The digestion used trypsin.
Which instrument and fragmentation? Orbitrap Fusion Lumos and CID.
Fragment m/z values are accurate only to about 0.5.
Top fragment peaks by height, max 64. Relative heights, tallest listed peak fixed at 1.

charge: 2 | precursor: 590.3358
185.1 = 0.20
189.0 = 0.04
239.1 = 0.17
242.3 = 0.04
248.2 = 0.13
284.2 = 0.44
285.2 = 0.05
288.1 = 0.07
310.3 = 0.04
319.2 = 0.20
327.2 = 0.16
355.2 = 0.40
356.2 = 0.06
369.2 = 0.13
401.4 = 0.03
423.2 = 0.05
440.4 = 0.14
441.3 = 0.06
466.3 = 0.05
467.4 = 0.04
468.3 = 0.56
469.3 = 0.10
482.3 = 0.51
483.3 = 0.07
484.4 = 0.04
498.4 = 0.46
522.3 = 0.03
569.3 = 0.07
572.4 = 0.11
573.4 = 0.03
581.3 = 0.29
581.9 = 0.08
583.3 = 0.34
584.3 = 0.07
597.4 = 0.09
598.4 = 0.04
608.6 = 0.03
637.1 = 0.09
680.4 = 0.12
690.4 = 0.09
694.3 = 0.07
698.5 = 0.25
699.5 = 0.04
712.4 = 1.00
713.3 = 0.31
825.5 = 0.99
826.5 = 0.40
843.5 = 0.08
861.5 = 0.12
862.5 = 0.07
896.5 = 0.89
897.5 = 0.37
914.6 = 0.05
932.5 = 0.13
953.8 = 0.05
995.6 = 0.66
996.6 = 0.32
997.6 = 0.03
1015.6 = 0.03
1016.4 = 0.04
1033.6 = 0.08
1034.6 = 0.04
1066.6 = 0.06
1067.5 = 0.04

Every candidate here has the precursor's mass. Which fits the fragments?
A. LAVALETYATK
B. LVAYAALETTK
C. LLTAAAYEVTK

Option A.

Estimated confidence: very high, 99%
Fragment matches: 248.2 -> y2, 319.2 -> y3, 482.3 -> y4, 583.3 -> y5, 712.4 -> y6, 825.5 -> y7, 896.5 -> y8, 995.6 -> y9, 498.4 -> y9²⁺, 1066.6 -> y10, 185.1 -> b2, 284.2 -> b3, 355.2 -> b4, 468.3 -> b5, 597.4 -> b6, 698.5 -> b7, 861.5 -> b8, 932.5 -> b9, 1033.6 -> b10, 694.3 -> y6-H2O, 680.4 -> b7-H2O, 843.5 -> b8-H2O, 914.6 -> b9-H2O, 1015.6 -> b10-H2O, 327.2 -> a4, 581.3 -> p-H2O²⁺, 356.2 -> b4 iso1, 469.3 -> b5 iso1, 483.3 -> y4 iso1, 584.3 -> y5 iso1, 598.4 -> b6 iso1, 699.5 -> b7 iso1, 713.3 -> y6 iso1, 826.5 -> y7 iso1, 862.5 -> b8 iso1, 897.5 -> y8 iso1, 996.6 -> y9 iso1, 1034.6 -> b10 iso1, 1067.5 -> y10 iso1